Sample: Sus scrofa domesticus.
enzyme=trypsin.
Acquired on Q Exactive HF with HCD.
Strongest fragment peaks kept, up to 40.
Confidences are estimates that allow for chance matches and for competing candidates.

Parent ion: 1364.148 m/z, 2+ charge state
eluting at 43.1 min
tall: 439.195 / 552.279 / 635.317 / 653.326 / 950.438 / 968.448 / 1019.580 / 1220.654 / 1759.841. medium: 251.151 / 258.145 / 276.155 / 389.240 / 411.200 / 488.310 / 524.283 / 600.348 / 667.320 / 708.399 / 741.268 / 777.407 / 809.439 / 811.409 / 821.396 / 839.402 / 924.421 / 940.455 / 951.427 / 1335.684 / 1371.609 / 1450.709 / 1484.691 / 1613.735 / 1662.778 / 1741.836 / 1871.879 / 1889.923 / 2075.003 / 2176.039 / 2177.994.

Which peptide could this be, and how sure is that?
{"DSVHLTWEPPDDDGGSPLTGYVIEK": 0.99}

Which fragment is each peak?
1759.841 is y17; 968.448 is b8; 439.195 is b4; 552.279 is b5; 653.326 is b6; 1019.580 is y9; 635.317 is b6-H2O; 950.438 is b8-H2O; 1220.654 is y12; 839.402 is b7; 821.396 is b7-H2O; 524.283 is a5; 411.200 is a4; 1741.836 is y17-H2O; 488.310 is y4; 708.399 is y6; 389.240 is y3; 1335.684 is y13; 809.439 is y7; 258.145 is y2-H2O; 251.151 is int(HL); 276.155 is y2; 1450.709 is y14; 940.455 is a8; 811.409 is a7; 1662.778 is y16